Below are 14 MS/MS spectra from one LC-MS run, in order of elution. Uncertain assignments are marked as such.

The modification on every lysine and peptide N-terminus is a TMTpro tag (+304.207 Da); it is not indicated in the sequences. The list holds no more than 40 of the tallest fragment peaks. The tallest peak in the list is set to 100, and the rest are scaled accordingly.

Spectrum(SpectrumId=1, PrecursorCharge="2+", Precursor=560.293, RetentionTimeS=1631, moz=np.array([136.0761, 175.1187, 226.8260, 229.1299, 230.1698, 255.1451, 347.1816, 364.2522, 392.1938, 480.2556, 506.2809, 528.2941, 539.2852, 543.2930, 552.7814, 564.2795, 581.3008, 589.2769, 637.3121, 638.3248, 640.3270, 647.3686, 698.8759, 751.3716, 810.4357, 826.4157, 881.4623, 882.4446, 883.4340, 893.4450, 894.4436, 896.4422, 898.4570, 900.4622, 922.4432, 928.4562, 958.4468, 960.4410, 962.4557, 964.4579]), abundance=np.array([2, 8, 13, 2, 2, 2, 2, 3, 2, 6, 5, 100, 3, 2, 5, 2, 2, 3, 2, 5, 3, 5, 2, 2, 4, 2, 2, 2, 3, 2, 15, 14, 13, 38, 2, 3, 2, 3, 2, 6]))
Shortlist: {"SM[+15.9949]TAYAR": "90%"}
Matched intensity: 49%; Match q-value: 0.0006; Order not fixed by the main ion series: S1-M2, A4-A6
Labelled peaks:
528.2941 precursor-64^2
175.1187 y1
480.2556 y4
647.3686 b4-64
810.4357 b5-64
364.2522 a1
539.2852 b2
640.3270 b3
564.2795 y5-17
136.0761 imm. Y
392.1938 y3-17
229.1299 y2-17
581.3008 y5
881.4623 b6-64

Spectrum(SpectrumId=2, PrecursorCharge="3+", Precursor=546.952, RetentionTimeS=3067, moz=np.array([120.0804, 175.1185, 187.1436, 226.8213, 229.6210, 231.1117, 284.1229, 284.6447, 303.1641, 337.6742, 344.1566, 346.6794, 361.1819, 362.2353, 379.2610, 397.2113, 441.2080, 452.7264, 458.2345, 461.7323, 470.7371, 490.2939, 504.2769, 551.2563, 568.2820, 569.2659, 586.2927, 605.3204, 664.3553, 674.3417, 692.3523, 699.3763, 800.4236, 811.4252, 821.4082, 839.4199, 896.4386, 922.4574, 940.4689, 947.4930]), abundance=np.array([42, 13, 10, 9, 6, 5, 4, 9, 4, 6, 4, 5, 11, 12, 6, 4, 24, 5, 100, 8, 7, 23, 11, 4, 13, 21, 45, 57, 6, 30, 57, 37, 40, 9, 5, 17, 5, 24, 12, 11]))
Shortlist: {"GQDSFTIQPGER": "99%"}
Matched intensity: 88%; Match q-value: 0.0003; Order not fixed by the main ion series: G10-E11
Labelled peaks:
458.2345 y4
605.3204 b3
692.3523 b4
586.2927 y5
120.0804 imm. F
800.4236 y7
699.3763 y6
674.3417 b4-18
922.4574 b6-18
441.2080 y4-17
490.2939 b2
569.2659 y5-17
839.4199 b5
175.1185 y1
568.2820 y5-18
362.2353 b1
940.4689 b6
947.4930 y8
361.1819 y3
284.6447 y5-18^2
811.4252 a5
229.6210 y4^2
664.3553 a4
821.4082 b5-18
344.1566 y3-17
284.1229 internal PGE

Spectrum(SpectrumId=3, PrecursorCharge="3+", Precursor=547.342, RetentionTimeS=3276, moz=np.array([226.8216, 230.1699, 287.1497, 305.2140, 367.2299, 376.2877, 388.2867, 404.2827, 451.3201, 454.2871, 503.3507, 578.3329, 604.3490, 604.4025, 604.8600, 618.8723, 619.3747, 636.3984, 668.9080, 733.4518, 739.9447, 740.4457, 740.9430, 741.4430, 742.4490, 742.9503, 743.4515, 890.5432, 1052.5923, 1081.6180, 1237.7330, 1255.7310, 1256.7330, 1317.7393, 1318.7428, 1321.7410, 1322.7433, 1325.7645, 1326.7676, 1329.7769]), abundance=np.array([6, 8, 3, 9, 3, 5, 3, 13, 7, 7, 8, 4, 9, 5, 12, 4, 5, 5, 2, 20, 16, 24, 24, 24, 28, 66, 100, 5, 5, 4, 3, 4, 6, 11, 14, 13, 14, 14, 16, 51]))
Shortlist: {"VVTFRPGQK": "90%"}
Matched intensity: 16%; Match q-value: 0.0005; Order not fixed by the main ion series: F4-R5, G7-Q8
Labelled peaks:
733.4518 y4
404.2827 b1
305.2140 intact tag
503.3507 b2
451.3201 y1
454.2871 b5^2
376.2877 a1
619.3747 y3-17
604.4025 b3
636.3984 y3
890.5432 b5-17
618.8723 y8^2
367.2299 y4^2

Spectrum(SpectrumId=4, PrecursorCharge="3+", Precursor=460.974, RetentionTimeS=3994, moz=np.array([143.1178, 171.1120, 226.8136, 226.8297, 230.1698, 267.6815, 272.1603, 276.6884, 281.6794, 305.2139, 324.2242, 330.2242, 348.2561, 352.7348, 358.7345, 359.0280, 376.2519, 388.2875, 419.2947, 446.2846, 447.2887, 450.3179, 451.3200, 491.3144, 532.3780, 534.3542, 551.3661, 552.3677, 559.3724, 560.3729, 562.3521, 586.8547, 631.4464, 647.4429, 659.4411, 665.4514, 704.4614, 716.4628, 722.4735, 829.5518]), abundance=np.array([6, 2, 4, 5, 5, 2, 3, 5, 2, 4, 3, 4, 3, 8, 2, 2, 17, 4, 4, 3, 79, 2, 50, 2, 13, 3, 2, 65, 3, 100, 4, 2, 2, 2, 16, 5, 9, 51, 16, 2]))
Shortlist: {"AAIVGLTK": "99%"}
Matched intensity: 91%; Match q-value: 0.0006; Order not fixed by the main ion series: none
Labelled peaks:
560.3729 b3
447.2887 b2
552.3677 y2
716.4628 b5
451.3200 y1
376.2519 b1
659.4411 b4
722.4735 y4
532.3780 a3
704.4614 y4-18
352.7348 y4-18^2
143.1178 internal GL-28
665.4514 y3
276.6884 y2^2
305.2139 intact tag
419.2947 a2
324.2242 y3-18^2
534.3542 y2-18
272.1603 internal GLT
348.2561 a1
829.5518 b6
171.1120 internal GL
647.4429 y3-18
267.6815 y2-18^2
631.4464 a4

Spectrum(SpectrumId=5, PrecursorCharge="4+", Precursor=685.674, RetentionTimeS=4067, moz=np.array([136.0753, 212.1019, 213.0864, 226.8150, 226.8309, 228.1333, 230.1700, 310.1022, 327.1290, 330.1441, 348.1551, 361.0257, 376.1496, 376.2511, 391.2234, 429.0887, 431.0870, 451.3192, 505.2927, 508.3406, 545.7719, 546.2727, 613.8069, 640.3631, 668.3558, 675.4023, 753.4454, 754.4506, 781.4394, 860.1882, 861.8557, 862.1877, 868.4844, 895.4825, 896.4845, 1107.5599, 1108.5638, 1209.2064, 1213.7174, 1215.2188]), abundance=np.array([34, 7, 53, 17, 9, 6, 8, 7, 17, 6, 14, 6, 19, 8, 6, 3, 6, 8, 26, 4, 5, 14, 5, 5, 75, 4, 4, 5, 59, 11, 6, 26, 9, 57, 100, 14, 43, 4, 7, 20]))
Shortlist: {"GIYKLETIEGSKGK": "60%"}
Labelled peaks:
136.0753 imm. Y
451.3192 y1
1213.7174 y6
508.3406 y2

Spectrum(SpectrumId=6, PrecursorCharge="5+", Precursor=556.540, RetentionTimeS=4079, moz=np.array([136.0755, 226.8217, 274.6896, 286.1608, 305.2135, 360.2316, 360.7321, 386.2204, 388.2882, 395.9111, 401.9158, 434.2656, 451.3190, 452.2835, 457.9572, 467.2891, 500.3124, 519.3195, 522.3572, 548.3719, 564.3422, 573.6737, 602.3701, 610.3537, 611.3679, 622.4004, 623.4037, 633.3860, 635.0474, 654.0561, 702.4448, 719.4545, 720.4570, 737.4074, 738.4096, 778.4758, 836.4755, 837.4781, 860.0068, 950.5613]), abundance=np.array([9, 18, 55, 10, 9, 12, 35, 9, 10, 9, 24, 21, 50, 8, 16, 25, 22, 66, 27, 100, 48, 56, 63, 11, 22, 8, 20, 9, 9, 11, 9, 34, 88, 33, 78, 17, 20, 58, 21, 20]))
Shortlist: {"EHVTKPVVGYIAGVTAPK": "99%"}
Matched intensity: 61%; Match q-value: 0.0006; Order not fixed by the main ion series: E1-H2, V3-T4, P6-V7, T15-A16
Labelled peaks:
548.3719 y2
720.4570 y4
519.3195 b9^3
602.3701 b5^2
573.6737 b10^3
274.6896 y2^2
451.3190 y1
360.7321 y4^2
467.2891 b7^3
401.9158 b5^3
500.3124 b8^3
611.3679 b11^3
860.0068 b10^2
778.4758 b9^2
654.0561 b13^3
286.1608 b2^2
635.0474 b12^3
702.4448 y4-18
386.2204 b4^2
136.0755 imm. Y
305.2135 intact tag
Probable co-eluting peptide: FTGQVLPTAK, charge 3, m/z 557.34; its peaks: y2 522.3572, b3 610.3537, y3 623.4037, b4 738.4096, b5 837.4781, b6 950.5613

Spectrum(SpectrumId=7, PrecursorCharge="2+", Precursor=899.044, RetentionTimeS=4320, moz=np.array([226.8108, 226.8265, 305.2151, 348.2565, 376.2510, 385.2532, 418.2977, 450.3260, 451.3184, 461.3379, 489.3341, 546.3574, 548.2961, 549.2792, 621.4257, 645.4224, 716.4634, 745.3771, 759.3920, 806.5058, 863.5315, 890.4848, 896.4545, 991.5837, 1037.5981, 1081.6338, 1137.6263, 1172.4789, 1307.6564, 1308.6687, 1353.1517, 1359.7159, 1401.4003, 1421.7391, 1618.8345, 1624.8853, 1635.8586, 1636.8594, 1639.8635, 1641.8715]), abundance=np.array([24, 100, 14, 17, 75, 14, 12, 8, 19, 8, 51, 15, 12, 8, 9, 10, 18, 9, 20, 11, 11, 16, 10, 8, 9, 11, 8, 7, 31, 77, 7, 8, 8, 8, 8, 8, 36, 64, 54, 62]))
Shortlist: {"LQVAFQGQGIK": "90%"}
Matched intensity: 15%; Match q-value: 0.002; Order not fixed by the main ion series: G7-Q8, G9-I10
Labelled peaks:
451.3184 y1
716.4634 b4
546.3574 b2
305.2151 intact tag
418.2977 b1
863.5315 b5
806.5058 y5
1081.6338 y7
645.4224 b3
621.4257 y3
991.5837 b6

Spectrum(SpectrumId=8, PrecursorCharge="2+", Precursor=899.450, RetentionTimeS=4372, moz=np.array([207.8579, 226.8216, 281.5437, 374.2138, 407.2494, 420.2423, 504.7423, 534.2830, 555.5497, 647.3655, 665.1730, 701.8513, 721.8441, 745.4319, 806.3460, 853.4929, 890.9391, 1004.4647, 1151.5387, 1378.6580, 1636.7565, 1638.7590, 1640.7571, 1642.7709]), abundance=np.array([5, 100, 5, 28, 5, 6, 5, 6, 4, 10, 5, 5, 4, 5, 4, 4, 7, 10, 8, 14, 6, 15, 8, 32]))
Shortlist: {"DNIFGSIEEDAQR": "90%"}
Matched intensity: 30%; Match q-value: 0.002; Order not fixed by the main ion series: G5-D10, A11-R13
Labelled peaks:
374.2138 y3
1378.6580 y12
647.3655 b3
1004.4647 y9
1151.5387 y10
890.9391 precursor-17^2
420.2423 b1
534.2830 b2

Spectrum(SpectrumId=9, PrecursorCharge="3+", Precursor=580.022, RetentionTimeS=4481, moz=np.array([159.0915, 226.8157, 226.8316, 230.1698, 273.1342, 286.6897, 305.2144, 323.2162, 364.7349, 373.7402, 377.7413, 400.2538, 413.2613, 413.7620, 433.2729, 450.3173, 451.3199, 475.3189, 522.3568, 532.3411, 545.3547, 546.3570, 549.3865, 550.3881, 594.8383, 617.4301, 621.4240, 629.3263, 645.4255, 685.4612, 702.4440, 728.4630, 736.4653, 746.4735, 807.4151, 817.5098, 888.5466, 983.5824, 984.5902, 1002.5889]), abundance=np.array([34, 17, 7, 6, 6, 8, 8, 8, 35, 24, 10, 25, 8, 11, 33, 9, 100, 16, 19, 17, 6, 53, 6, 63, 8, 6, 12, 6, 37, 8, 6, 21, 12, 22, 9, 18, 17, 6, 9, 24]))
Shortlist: {"QLVTAANWVK": "99%"}
Matched intensity: 60%; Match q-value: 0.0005; Order not fixed by the main ion series: none
Labelled peaks:
451.3199 y1
550.3881 y2
546.3570 b2
645.4255 b3
159.0915 imm. W
433.2729 b1
1002.5889 b7
746.4735 b4
728.4630 b4-18
817.5098 b5
888.5466 b6
736.4653 y3
305.2144 intact tag
617.4301 a3

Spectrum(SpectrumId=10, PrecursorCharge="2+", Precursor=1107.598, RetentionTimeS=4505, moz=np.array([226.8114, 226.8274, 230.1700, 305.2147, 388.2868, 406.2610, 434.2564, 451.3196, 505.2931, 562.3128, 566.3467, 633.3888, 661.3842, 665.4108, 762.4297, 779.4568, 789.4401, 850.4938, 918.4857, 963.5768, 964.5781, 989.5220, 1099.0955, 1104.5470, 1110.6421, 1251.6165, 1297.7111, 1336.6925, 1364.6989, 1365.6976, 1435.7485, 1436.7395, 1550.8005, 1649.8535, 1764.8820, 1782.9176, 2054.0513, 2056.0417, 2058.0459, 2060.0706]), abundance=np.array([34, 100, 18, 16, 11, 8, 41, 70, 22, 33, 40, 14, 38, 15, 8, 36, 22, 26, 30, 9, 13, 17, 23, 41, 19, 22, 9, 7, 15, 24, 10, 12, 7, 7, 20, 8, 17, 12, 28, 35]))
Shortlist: {"EAGVQEADFLANVDK": "99%"}
Matched intensity: 63%; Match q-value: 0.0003; Order not fixed by the main ion series: none
Labelled peaks:
451.3196 y1
434.2564 b1
1104.5470 b8
566.3467 y2
661.3842 b4
779.4568 y4
562.3128 b3
918.4857 b6
850.4938 y5
1365.6976 b10+i
789.4401 b5
1251.6165 b9
505.2931 b2
1110.6421 y7
989.5220 b7
305.2147 intact tag
665.4108 y3
1364.6989 b10
633.3888 a4
1436.7395 b11+i
1435.7485 b11
963.5768 y6
406.2610 a1
762.4297 y4-17

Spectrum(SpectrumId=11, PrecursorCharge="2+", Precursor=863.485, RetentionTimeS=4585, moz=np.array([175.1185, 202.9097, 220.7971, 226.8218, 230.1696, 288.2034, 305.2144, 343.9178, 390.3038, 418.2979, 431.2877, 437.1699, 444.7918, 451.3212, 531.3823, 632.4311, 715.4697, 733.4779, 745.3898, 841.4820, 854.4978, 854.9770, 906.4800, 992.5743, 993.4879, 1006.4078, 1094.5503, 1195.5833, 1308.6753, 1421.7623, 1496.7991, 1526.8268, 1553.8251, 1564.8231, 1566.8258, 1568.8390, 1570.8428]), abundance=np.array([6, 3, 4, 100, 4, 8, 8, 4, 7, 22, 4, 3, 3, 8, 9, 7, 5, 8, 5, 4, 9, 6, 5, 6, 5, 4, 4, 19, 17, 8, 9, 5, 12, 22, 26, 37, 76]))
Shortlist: {"LLTTMQQQGFVR": "99%"}
Matched intensity: 26%; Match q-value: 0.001; Order not fixed by the main ion series: M5-Q6, Q7-V11
Labelled peaks:
418.2979 b1
1195.5833 y10
1308.6753 y11
531.3823 b2
305.2144 intact tag
733.4779 b4
632.4311 b3
390.3038 a1
175.1185 y1
854.9770 precursor-17^2
992.5743 b6
715.4697 b4-18
993.4879 y8
1094.5503 y9

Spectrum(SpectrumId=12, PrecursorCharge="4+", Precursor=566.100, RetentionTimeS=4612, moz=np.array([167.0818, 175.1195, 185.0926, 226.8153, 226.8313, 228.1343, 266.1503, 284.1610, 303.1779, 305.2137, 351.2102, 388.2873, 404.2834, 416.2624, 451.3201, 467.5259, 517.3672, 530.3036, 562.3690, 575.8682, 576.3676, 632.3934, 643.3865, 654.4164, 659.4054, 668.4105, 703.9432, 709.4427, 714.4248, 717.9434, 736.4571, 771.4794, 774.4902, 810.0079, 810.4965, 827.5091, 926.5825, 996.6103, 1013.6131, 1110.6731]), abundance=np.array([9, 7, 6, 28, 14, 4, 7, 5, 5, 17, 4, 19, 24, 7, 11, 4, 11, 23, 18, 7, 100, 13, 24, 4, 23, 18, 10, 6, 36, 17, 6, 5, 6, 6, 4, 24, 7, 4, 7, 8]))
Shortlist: {"VLDSKPSVLALNIQR": "99%"}
Matched intensity: 74%; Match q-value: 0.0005; Order not fixed by the main ion series: S4-K5
Labelled peaks:
576.3676 b5^2
714.4248 y6
404.2834 b1
827.5091 y7
643.3865 y5
530.3036 y4
659.4054 b7-18^2
668.4105 b7^2
717.9434 b8^2
305.2137 intact tag
632.3934 b3
517.3672 b2
167.0818 internal PS-18
1110.6731 y10
175.1195 y1
266.1503 internal PSV-18
416.2624 y3
1013.6131 y9
926.5825 y8
774.4902 b9^2
810.0079 b10^2
185.0926 internal PS
284.1610 internal PSV
303.1779 y2
228.1343 internal LN

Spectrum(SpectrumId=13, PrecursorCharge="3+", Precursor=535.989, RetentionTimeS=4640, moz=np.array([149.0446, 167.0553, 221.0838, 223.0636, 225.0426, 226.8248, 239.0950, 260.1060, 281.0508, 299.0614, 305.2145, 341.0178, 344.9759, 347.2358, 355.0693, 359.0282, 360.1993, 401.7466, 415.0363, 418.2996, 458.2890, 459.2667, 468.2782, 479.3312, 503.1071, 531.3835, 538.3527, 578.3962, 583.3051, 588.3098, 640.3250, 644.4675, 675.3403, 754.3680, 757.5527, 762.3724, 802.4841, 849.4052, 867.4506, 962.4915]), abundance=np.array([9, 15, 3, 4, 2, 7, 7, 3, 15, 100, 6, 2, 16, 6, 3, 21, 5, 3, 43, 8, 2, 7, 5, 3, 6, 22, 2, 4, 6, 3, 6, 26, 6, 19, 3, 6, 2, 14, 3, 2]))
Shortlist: {"LLLISSSEVGQR": "99%"}
Matched intensity: 26%; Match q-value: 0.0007; Order not fixed by the main ion series: G10-R12
Labelled peaks:
644.4675 b3
531.3835 b2
849.4052 y8
418.2996 b1
459.2667 y4
762.3724 y7
305.2145 intact tag
675.3403 y6
360.1993 y3
588.3098 y5
757.5527 b4
962.4915 y9

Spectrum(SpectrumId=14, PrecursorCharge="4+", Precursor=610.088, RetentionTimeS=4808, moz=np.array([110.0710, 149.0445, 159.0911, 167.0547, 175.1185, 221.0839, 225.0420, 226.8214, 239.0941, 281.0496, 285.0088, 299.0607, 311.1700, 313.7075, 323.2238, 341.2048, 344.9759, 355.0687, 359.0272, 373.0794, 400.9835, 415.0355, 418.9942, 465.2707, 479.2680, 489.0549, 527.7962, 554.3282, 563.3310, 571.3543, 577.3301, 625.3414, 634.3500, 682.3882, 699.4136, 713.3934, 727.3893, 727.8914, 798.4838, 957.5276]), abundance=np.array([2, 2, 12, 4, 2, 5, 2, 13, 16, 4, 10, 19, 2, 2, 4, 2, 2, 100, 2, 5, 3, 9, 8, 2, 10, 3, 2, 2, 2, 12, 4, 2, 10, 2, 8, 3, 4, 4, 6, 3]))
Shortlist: {"HSVSELPVNWWVQPSVIR": "99%"}
Matched intensity: 29%; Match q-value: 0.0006; Order not fixed by the main ion series: H1-L6, P14-I17
Labelled peaks:
571.3543 y5
159.0911 imm. W
479.2680 b6^2
634.3500 b9^2
699.4136 y6
798.4838 y7
577.3301 b8^2
727.8914 b10^2+i
727.3893 b10^2
957.5276 b6
341.2048 y6-18^2
554.3282 y5-17
175.1185 y1
625.3414 b9-18^2
682.3882 y6-17
527.7962 b7^2
110.0710 imm. H
311.1700 internal PVN

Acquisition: Digested with trypsin. Acquisition was done on Orbitrap Fusion Lumos.